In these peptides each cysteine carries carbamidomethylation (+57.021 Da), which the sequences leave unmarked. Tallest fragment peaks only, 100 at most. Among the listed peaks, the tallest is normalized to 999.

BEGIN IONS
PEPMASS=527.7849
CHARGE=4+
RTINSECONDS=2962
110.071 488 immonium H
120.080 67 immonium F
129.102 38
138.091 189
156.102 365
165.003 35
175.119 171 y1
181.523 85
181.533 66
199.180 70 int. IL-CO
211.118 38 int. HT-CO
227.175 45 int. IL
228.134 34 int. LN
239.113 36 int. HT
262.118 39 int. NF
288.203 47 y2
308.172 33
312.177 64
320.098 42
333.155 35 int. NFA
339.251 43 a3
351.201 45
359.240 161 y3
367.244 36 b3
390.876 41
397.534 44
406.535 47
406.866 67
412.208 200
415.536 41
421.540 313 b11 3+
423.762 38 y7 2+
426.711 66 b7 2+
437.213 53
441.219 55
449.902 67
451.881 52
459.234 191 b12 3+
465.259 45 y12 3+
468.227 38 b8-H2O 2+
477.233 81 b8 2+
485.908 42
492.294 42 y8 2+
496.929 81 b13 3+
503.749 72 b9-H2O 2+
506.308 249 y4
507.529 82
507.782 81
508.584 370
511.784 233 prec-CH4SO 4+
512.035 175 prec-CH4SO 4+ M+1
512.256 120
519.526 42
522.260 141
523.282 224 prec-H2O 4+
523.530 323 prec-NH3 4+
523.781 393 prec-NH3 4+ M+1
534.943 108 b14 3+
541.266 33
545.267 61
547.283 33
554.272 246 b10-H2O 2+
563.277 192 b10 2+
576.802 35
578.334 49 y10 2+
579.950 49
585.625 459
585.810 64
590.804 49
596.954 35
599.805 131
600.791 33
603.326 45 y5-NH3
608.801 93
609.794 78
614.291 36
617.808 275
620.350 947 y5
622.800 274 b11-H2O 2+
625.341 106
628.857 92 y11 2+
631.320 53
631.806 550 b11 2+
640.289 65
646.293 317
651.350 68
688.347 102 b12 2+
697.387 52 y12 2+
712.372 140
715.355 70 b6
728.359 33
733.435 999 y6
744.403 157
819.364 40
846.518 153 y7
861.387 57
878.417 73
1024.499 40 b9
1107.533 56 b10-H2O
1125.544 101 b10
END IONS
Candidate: RPIM[+15.9949]SNHTATHILNFALR (0.99)
Molecular formula: C92H150N30O25S | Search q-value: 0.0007 | Protein match: Alanine--tRNA ligase, cytoplasmic (AARS1, P49588) | Location: 599-616 | Taxon: Homo sapiens | Neutral mass: 2107.110 Da | Residues the ladder does not order: R1-I3, M4-N6

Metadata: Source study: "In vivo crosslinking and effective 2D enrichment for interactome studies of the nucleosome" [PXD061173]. The sample was obtained from Homo sapiens. Digestion protease: trypsin. Instrument: Orbitrap Eclipse; fragmentation: HCD.